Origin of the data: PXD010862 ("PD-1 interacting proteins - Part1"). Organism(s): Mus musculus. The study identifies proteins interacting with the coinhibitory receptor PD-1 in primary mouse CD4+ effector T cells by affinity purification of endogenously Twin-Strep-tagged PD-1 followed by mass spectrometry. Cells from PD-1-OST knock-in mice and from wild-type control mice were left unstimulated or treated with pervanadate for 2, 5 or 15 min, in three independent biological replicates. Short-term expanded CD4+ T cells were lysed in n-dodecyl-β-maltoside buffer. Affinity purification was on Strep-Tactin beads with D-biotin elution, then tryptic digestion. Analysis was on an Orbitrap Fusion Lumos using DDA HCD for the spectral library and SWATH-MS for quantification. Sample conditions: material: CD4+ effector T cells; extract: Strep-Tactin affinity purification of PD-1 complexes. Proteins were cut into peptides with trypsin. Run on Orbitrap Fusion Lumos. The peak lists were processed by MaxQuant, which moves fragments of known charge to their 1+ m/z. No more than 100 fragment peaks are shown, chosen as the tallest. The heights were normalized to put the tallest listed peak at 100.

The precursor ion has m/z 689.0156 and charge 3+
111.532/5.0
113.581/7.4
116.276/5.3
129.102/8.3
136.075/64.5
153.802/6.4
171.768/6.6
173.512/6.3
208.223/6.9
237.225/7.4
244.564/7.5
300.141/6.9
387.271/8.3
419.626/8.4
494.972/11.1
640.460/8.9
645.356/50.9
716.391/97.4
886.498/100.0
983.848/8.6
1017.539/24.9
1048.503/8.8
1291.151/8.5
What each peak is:
387.27: y3
645.36: y5
716.39: y6
886.50: y8
1017.54: y9
1048.50: b8
136.08: Imm-Y
Possible identities:
  TKYSLEYYMGLAEELVR (90%)
Mods: none
Formula: C94H145N21O29S
Intensity explained: 75%
Bond coverage: 5 of 16
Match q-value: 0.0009
Precursor neutral mass: 2064.025 Da
Residues the ladder does not order: T1-Y8, G10-L11, L15-R17